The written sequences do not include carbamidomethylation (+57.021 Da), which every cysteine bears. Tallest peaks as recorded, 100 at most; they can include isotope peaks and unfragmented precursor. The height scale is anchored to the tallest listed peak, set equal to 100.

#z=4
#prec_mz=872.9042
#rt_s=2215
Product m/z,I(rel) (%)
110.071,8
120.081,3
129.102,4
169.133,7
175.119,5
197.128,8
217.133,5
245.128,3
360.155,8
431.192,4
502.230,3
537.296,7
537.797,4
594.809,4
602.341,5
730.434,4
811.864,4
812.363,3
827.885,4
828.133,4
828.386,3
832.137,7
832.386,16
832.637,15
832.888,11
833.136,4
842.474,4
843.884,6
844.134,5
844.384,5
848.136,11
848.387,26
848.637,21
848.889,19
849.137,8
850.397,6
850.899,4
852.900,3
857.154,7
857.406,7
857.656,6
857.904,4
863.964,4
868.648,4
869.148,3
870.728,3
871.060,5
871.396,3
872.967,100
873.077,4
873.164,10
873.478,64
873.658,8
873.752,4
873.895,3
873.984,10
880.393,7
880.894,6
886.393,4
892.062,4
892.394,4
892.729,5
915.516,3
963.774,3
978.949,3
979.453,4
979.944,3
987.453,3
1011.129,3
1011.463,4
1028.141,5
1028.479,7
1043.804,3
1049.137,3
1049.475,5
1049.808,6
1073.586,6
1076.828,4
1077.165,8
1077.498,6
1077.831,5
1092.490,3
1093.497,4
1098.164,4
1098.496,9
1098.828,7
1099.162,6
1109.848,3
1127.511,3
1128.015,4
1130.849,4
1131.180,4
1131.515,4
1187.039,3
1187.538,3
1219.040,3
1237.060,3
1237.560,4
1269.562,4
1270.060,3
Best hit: VPFDAATLHTSTAM(ox)AAQHGM(ox)DDDGTGQKQIWR - high, 99%
Modified residues: oxidation on M14 and oxidation on M20 | Elemental formula: C147H226N44O51S2 | Calculated monoisotopic mass: 3487.5885 Da | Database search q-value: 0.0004 | Taxon: Homo sapiens | Residues whose order the peaks leave open: D4-L8, H9-Q17, G19-D22, G24-T25, G26-Q27, Q29-W31
Fragment annotation: 848.39 [y31++++ isotope]; 848.64 [y31++++ 2nd isotope]; 848.89 [y31++++ 3rd isotope]; 848.14 [y31++++]; 1098.50 [y30+++ isotope]; 110.07 [Imm-H]; 360.16 [internal-PFD]; 197.13 [b2+]; 169.13 [a2+]; 1098.83 [y30+++ 2nd isotope]; 537.30 [y9++]; 880.39 [y15++]; 1099.16 [y30+++ 3rd isotope]; 1073.59 [y9+]; 1049.81 [y29+++ 2nd isotope]; 880.89 [y15++ isotope]; 1049.48 [y29+++ isotope]; 175.12 [y1+]; 892.73 [y24+++ 2nd isotope]; 602.34 [y4+]; 892.39 [y24+++ isotope]; 892.06 [y24+++]; 1098.16 [y30+++]; 537.80 [y9++ isotope]; 868.65 [p-NH3++++]; 594.81 [y10++]; 431.19 [internal-PFDA]; 811.86 [y14++]; 730.43 [y5+]; 502.23 [internal-PFDAA]; 915.52 [y7+]; 812.36 [y14++ isotope]; 120.08 [Imm-F]; 1049.14 [y29+++]

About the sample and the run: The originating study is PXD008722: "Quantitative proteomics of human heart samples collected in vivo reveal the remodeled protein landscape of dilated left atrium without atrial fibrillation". Sample: Homo sapiens. Experimental condition: material: right atrium biopsy; clinical group: mitral valve regurgitation; fraction: 11. Digestion was done with trypsin. Fragmentation by HCD; spectra measured on Q Exactive.